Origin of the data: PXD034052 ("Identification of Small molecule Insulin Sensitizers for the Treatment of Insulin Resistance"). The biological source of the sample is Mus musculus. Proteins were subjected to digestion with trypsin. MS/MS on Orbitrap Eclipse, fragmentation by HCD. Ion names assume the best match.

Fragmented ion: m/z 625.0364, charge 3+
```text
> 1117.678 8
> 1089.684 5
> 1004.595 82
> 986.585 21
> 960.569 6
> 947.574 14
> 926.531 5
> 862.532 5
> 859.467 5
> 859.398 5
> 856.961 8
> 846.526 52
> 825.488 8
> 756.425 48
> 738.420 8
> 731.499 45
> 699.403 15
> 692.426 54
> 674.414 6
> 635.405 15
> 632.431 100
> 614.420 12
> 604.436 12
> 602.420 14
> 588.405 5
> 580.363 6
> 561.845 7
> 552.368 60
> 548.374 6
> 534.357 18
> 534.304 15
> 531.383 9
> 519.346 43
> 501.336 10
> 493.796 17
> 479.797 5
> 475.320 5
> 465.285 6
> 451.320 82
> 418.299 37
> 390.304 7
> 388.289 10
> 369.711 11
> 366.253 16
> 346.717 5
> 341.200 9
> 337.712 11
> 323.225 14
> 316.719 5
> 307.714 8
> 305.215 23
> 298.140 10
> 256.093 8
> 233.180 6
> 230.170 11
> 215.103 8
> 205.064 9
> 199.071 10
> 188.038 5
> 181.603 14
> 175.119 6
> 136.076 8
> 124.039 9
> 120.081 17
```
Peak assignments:
451.320  y1 +K(+304.21)
552.368  y2 +T
699.403  y3 +M(+15.99)
756.425  y4 +G
926.531  y6 +GI
418.299  b1 +(+304.21)-L
519.346  b2 +T
632.431  b3 +I
731.499  b4 +V
846.526  b5 +D
947.574  b6 +T
1004.595  b7 +G
1117.678  b8 +I
534.357  y2-H2O
635.405  y3-CH4SO
341.200  y3-H2O 2+
692.426  y4-CH4SO
738.420  y4-H2O
369.711  y4-H2O 2+
862.532  y6-CH4SO
501.336  b2-H2O
614.420  b3-H2O
986.585  b7-H2O
390.304  a1
604.436  a3
1089.684  a8
205.064  int GM(+15.99)
215.103  int VD
305.215  tag ion
Suggested sequence: (+304.21)-LTIVDTGIGM(+15.99)TK(+304.21) (tentative); alternatively (+304.21)-LTLVDTGIGM(+15.99)TK(+304.21) (tentative)
Mass alone cannot separate the I and L versions.